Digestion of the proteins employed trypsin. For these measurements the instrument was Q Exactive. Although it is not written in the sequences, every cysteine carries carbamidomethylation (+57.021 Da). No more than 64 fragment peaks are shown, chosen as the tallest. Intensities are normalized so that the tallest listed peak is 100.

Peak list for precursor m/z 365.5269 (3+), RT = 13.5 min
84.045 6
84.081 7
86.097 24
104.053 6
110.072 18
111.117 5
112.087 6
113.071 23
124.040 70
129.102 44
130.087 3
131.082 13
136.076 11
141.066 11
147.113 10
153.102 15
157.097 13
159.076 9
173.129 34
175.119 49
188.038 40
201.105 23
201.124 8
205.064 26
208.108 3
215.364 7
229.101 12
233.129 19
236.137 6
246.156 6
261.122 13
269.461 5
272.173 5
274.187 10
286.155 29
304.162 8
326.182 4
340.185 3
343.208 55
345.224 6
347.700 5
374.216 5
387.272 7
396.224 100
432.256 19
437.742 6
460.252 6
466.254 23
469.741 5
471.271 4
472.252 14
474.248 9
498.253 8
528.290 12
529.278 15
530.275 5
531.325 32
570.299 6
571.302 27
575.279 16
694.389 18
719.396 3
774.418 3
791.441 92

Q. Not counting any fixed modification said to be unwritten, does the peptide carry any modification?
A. Yes. Mods: oxidation on M3.

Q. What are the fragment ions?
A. 175.119 = y1+; 304.162 = y2+; 432.256 = y3+; 531.325 = y4+; 694.389 = y5+; 347.700 = y5++; 791.441 = y6+; 396.224 = y6++; 469.741 = y7++; 498.253 = y8++; 157.097 = b2+; 286.155 = y2-H2O+; 774.418 = y6-NH3+; 437.742 = y7-CH4SO++; 466.254 = y8-CH4SO++; 129.102 = a2+; 84.045 = imm. E-H2O; 84.081 = imm. K-NH3; 104.053 = imm. M; 112.087 = imm. R-NH3; 136.076 = imm. Y

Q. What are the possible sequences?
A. VGM(+15.99)PYVKER, 0.99